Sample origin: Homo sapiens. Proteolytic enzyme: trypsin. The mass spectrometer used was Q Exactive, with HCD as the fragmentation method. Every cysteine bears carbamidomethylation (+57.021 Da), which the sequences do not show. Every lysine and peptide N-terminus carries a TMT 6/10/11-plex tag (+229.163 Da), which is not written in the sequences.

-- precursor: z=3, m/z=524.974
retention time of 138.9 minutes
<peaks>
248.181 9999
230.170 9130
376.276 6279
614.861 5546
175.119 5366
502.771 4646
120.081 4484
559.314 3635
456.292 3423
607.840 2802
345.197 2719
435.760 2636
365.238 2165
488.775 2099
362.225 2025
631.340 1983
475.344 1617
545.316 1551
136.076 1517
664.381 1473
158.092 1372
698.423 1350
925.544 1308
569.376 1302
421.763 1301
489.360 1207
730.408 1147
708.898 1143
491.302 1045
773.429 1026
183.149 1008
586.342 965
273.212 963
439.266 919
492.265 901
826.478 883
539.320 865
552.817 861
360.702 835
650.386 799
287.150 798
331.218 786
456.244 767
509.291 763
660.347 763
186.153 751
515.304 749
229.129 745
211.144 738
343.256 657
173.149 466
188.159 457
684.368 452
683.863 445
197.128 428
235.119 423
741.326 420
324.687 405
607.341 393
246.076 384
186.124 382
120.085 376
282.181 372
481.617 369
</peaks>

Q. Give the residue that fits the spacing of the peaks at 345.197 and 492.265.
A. The separation is 147.068, consistent with phenylalanine (F) at residue mass 147.068.

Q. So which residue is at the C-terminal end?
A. R, that is, arginine.

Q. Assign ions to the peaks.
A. 175.119 y_1 +R, 456.292 y_4 +PLA, 569.376 y_5 +L, 698.423 y_6 +E, 826.478 y_7 +Q, 925.544 y_8 +V, 614.861 y_10^2 +FR, 345.197 b_1 +D, 492.265 b_2 +F, 324.687 b_3^2 +R, 502.771 b_6^2 +VQE, 559.314 b_7^2 +L, 607.840 b_8^2 +P, 664.381 b_9^2 +L, 158.092 y_1-NH3, 229.129 y_2-NH3, 439.266 y_4-NH3, 631.340 b_3-NH3, 730.408 b_4-NH3, 183.149 int. LP-CO, 211.144 int. LP, 282.181 int. PLA, 120.081 immonium F, 230.170 tag ion

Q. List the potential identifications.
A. DFRVQELPLAR (prob. 99%)

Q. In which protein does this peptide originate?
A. Nuclear transcription factor Y subunit gamma (NFYC, Q13952), residues 37 to 47.

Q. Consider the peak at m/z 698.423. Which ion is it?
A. m/z 698.423 is labelled y_6, which refers to the last 6 residues (ELPLAR), charge 1+.

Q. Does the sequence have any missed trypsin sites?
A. Missed after R3; count 1.

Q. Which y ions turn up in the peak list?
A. y1, y4, y5, y6, y7, y8 and y10.